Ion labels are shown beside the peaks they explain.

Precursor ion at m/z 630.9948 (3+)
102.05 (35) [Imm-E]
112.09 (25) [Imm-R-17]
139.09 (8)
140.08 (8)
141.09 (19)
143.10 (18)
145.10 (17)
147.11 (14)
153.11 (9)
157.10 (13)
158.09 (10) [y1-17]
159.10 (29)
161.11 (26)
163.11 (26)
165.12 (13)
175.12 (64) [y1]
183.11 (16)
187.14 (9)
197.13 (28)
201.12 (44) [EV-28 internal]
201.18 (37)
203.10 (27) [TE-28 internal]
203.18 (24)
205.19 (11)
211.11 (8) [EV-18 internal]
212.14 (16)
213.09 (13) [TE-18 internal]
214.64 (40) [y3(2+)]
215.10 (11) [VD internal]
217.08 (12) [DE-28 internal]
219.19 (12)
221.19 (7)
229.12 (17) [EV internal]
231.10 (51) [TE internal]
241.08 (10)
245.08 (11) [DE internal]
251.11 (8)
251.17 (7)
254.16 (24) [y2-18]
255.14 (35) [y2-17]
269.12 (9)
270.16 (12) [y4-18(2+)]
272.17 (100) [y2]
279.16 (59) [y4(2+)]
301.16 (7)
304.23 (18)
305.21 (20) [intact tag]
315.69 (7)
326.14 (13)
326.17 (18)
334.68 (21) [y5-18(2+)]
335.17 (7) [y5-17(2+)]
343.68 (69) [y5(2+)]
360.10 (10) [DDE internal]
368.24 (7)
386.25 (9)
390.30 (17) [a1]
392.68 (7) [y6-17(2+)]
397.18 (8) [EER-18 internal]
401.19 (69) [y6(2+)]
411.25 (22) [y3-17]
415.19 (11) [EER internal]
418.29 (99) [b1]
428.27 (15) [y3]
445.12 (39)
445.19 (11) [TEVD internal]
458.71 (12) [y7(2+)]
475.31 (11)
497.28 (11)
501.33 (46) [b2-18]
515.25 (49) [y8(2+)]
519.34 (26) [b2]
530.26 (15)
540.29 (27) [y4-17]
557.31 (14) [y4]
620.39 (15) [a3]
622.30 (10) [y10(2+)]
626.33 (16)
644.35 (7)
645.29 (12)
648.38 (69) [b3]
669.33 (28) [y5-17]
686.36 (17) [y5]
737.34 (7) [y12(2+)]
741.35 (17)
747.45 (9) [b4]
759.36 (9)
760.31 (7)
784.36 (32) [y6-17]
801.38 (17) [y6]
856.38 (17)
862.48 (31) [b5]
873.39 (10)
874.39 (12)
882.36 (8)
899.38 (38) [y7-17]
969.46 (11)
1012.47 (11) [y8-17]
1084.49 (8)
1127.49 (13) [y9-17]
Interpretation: [+304.2054]-LTEVDIDDEERPR
Confidence: very high
Formula: C72[13C]7H131N22[15N]O30; Calculated monoisotopic mass: 1889.9637 Da; Intensity explained: 68%; Order not fixed by the main ion series: none

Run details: Taxon: Rattus rattus. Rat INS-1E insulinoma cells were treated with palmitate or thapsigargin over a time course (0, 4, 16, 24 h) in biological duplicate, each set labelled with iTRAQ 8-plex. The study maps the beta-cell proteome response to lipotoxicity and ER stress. Experimental condition: material: INS-1E insulinoma cells; strain: INS-1E. Peptides were produced with trypsin as the protease. Recorded with HCD fragmentation (instrument: LTQ Orbitrap Velos).